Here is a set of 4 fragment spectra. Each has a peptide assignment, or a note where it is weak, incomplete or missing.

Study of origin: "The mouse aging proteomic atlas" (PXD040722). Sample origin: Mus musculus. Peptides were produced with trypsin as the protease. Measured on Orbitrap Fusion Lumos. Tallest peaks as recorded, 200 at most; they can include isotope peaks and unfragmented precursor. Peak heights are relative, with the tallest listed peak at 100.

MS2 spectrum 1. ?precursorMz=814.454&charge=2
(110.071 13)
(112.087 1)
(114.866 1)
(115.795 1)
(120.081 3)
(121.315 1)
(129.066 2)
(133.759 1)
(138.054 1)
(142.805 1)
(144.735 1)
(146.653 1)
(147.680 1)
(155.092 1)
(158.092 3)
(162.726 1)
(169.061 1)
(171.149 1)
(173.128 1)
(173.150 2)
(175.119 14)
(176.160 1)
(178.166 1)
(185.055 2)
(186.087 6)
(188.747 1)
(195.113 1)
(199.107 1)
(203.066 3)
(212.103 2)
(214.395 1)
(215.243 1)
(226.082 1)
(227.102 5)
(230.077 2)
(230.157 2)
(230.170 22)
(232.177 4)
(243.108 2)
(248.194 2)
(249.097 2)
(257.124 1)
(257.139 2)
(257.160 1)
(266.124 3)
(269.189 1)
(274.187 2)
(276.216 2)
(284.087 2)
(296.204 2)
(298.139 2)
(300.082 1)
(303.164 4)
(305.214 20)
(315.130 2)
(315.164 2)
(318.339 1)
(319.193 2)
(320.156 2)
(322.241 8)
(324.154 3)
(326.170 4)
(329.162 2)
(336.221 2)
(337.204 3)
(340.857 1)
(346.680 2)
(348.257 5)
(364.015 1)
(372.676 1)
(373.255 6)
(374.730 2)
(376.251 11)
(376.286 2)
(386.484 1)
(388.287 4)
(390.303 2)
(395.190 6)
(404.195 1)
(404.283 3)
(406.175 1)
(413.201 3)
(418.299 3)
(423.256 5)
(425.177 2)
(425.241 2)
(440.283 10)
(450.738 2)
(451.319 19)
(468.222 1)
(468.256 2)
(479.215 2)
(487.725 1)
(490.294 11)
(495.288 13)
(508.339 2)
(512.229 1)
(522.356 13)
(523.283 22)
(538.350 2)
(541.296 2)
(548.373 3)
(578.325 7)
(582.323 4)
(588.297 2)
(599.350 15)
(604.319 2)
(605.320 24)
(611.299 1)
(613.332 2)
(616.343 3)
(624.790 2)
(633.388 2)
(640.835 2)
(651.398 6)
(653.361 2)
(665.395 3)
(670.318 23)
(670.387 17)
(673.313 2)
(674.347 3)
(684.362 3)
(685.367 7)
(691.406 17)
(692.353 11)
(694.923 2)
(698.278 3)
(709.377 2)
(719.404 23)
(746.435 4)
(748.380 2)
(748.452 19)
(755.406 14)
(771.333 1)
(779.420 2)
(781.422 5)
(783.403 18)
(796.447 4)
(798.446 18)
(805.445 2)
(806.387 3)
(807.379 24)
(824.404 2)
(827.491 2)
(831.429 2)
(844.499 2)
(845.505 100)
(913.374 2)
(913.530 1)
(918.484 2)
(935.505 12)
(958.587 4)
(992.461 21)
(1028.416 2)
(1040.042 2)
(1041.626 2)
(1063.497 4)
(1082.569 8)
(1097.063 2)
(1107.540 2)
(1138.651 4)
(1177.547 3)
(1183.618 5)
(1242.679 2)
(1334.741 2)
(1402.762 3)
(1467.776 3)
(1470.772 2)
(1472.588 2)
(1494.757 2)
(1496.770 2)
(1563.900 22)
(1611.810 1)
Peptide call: [TMTpro]-W[Dioxidation]M[Oxidation]IPPEAK[TMTpro], probability 0.90
Organism: Mus musculus
Order taken from the database: none
Matched peaks: 451.32 = y1, 522.36 = y2, 651.40 = y3, 748.45 = y4, 374.73 = y4²⁺, 845.51 = y5, 423.26 = y5²⁺, 958.59 = y6, 523.28 = b1, 670.32 = b2, 783.40 = b3, 633.39 = y3-H2O, 827.49 = y5-H2O, 1041.63 = y7-CH4SO, 719.40 = b3-CH4SO, 495.29 = a1, 755.41 = a3, 805.45 = precursor-H2O²⁺, 298.14 = int PEA, 324.15 = int PPE, 395.19 = int PPEA, 305.21 = tag ion

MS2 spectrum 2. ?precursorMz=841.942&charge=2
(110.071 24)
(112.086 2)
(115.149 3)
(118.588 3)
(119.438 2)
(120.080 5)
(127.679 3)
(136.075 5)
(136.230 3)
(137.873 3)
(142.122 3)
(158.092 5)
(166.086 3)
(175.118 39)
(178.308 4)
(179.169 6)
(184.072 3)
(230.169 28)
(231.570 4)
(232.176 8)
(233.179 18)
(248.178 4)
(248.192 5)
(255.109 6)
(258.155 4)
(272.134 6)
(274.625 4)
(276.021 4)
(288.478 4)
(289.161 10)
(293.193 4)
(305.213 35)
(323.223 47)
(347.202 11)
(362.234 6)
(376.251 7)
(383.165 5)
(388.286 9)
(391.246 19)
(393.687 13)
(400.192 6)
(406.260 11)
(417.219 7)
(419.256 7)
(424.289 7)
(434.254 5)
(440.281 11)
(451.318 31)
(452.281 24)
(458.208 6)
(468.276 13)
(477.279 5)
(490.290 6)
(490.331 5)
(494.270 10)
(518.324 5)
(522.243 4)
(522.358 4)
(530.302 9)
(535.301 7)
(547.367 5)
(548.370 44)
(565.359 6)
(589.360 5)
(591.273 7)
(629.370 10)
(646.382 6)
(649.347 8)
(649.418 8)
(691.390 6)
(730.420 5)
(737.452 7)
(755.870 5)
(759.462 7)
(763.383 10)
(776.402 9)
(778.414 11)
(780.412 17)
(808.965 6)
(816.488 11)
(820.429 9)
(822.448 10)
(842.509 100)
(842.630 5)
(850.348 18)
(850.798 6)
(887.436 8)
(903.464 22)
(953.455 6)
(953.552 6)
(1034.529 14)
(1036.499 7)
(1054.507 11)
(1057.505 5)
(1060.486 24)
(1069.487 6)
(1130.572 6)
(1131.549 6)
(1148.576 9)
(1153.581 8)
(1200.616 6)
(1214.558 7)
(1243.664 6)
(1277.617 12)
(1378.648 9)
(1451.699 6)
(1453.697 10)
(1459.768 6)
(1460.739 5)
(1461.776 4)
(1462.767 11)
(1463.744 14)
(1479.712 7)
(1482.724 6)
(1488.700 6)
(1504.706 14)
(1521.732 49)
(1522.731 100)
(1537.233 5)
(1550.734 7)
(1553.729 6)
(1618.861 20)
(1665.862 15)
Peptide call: [TMTpro]-TENGGW[Trp->Kynurenin]TVIQNR, probability 0.90
Organism: Mus musculus
Order taken from the database: none
Matched peaks: 175.12 = y1, 289.16 = y2, 417.22 = y3, 530.30 = y4, 629.37 = y5, 730.42 = y6, 1034.53 = y9, 1148.58 = y10, 1277.62 = y11, 406.26 = b1, 535.30 = b2, 649.35 = b3, 763.38 = b5, 953.46 = b6, 1054.51 = b7, 1153.58 = b8, 158.09 = y1-NH3, 272.13 = y2-NH3, 400.19 = y3-NH3, 903.46 = y7-NH3, 1130.57 = y10-H2O, 1131.55 = y10-NH3, 1036.50 = b7-H2O, 112.09 = imm(R-NH3), 305.21 = tag ion

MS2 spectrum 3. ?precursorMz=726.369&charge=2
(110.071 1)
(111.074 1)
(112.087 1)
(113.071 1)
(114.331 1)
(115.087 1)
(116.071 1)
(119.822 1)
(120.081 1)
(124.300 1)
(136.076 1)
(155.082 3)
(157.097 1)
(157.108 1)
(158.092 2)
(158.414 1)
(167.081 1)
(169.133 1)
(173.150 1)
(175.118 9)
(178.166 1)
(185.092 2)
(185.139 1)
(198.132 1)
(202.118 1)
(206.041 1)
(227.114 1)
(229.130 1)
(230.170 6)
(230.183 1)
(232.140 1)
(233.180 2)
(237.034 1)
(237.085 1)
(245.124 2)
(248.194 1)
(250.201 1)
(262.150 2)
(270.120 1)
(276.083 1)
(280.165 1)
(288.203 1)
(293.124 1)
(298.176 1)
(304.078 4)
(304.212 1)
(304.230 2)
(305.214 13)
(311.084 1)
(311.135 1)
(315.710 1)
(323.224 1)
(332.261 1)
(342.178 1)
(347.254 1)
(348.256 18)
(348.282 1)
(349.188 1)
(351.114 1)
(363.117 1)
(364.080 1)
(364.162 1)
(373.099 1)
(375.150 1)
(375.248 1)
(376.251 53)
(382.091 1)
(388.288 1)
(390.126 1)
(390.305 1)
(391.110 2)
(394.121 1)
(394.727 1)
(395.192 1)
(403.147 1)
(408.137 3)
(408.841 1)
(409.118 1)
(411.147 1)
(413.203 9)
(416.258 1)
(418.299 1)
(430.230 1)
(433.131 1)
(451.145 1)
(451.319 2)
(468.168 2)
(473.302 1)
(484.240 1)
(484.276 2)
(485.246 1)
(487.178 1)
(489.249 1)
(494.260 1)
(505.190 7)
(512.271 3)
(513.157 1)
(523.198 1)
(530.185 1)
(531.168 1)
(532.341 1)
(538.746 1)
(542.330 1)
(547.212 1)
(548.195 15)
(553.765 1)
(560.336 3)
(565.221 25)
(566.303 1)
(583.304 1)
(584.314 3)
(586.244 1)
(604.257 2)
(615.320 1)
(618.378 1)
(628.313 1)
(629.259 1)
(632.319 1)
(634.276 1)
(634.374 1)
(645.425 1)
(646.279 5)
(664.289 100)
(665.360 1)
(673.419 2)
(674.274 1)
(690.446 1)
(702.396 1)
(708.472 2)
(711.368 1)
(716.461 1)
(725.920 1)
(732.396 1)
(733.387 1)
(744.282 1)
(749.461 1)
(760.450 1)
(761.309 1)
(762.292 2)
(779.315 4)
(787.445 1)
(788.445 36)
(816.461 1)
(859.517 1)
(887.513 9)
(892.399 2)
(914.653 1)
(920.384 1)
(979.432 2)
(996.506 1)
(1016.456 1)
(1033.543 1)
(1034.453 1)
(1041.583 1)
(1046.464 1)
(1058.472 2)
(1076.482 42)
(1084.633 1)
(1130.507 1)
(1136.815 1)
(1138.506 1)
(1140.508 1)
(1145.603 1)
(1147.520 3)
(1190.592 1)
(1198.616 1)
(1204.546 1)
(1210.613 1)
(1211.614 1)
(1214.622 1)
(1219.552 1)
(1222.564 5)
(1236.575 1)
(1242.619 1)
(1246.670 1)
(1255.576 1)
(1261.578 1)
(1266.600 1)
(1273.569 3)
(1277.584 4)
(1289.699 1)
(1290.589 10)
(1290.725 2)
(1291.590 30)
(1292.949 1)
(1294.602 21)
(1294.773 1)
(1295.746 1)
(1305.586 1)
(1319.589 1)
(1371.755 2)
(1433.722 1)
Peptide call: [+304.2071]-APSLDVPGC[+45.9877]SR, probability 0.90
Organism: Mus musculus
Matched peaks: 175.12 = y1, 262.15 = y2, 411.15 = y3, 468.17 = y4, 565.22 = y5, 664.29 = y6, 779.32 = y7, 892.40 = y8, 979.43 = y9, 1076.48 = y10, 538.75 = y10²⁺, 376.25 = b1, 473.30 = b2, 560.34 = b3, 673.42 = b4, 788.45 = b5, 887.51 = b6, 1041.58 = b8, 1190.59 = b9, 157.11 = y1-H2O, 158.09 = y1-NH3, 245.12 = y2-NH3, 394.12 = y3-NH3, 451.15 = y4-NH3, 547.21 = y5-H2O, 548.20 = y5-NH3, 646.28 = y6-H2O, 761.31 = y7-H2O, 762.29 = y7-NH3, 1058.47 = y10-H2O, 542.33 = b3-H2O, 348.26 = a1, 532.34 = a3, 645.43 = a4, 760.45 = a5, 859.52 = a6, 155.08 = int PG, 157.10 = int PS-CO, 167.08 = int PS-H2O, 185.09 = int PS, 237.03 = int C[+45.9877]S, 280.17 = int PSL-H2O, 298.18 = int PSL, 304.08 = int PGC[+45.9877], 391.11 = int PGC[+45.9877]S, 403.15 = int VPGC[+45.9877], 413.20 = int PSLD, 512.27 = int PSLDV, 112.09 = imm(R-NH3), 305.21 = tag ion

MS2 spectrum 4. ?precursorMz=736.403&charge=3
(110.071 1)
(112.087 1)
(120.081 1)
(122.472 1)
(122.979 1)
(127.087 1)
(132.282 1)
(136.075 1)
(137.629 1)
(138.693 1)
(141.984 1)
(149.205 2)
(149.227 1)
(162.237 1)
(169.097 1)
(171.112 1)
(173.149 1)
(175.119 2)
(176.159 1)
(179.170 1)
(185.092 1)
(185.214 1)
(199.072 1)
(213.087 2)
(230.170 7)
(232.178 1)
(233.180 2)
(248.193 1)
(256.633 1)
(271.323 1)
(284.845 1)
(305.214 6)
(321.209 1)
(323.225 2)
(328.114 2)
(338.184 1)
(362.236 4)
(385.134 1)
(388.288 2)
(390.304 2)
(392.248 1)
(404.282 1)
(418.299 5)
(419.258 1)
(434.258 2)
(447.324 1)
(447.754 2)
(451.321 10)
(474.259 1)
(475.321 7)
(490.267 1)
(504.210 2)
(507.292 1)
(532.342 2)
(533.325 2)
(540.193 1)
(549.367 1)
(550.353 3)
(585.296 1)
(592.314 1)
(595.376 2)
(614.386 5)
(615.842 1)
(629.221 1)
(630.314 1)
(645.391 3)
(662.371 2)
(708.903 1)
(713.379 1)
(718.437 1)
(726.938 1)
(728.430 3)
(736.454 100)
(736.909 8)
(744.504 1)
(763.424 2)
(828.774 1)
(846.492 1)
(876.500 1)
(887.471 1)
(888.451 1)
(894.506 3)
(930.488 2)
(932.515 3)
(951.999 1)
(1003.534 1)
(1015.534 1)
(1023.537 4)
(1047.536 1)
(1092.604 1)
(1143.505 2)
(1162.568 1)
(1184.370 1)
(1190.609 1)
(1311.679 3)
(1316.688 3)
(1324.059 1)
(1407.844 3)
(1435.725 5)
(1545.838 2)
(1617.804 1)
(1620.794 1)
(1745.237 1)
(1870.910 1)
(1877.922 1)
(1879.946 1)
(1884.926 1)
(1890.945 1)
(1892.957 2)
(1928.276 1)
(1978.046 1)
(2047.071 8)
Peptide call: [TMTpro]-EVEERPAPTPW[Oxidation]GSK[TMTpro], probability 0.40 / [TMTpro]-EVEERPAPTP[Oxidation]WGSK[TMTpro], probability 0.30
The fragments leave the site open.
Matched peaks for the leading candidate: 451.32 = y1, 595.38 = y3, 894.51 = y5, 447.75 = y5²⁺, 1092.60 = y7, 708.90 = y10²⁺, 1545.84 = y11, 887.47 = y13²⁺, 434.26 = b1, 533.33 = b2, 662.37 = b3, 474.26 = b5²⁺, 876.50 = y5-H2O, 930.49 = b5-NH3, 112.09 = imm(R-NH3), 305.21 = tag ion